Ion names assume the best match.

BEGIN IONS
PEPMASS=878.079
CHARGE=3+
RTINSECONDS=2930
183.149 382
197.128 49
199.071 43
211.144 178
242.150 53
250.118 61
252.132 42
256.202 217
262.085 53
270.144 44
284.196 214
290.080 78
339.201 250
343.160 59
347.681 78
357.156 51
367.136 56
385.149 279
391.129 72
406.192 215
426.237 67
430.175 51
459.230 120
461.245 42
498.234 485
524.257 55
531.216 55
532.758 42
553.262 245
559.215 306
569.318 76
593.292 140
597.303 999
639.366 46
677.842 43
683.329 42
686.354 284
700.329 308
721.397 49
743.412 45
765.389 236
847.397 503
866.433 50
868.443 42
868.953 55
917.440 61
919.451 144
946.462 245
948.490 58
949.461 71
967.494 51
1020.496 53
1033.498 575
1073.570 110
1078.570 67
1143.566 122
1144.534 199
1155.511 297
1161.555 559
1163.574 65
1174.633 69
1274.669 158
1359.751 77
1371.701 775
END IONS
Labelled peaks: 406.192 (y4) | 553.262 (y5 +F) | 700.329 (y6 +F) | 847.397 (y7 +F) | 946.462 (y8 +V) | 1033.498 (y9 +S) | 1161.555 (y10 +Q) | 1371.701 (y12 +PI) | 686.354 (y12++) | 1144.534 (y10-NH3) | 677.842 (y12-NH3++) | 252.132 (internal PAT-H2O) | 270.144 (internal PAT) | 339.201 (internal PIQ) | 391.129 (internal TC[Carbamidomethyl]E) | 426.237 (internal PIQS) | 430.175 (internal PATC[Carbamidomethyl]) | 559.215 (internal PATC[Carbamidomethyl]E)
Top candidate: [Acetyl]-M[Oxidation]DWLVPATC[Carbamidomethyl]EPIQSVFFFSGDK
How sure: 90%
Other candidates: n/a
Elemental formula: C121H174N26O36S2
Bond coverage: 8 of 21
Precursor neutral mass: 2631.215 Da
Residues whose order the peaks leave open: M1-E10, P11-I12, S19-K22

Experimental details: The analysed material came from Homo sapiens. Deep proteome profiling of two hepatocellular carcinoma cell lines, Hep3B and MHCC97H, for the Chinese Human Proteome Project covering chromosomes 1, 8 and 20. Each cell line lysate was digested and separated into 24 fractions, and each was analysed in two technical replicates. Sample conditions: run type: fraction series; strain: Hep3B; material: cells; health: hepatocellular carcinoma; method: Q Exactive, data-dependent LC-MS/MS; fraction: fraction 16. Fragmentation was carried out by HCD.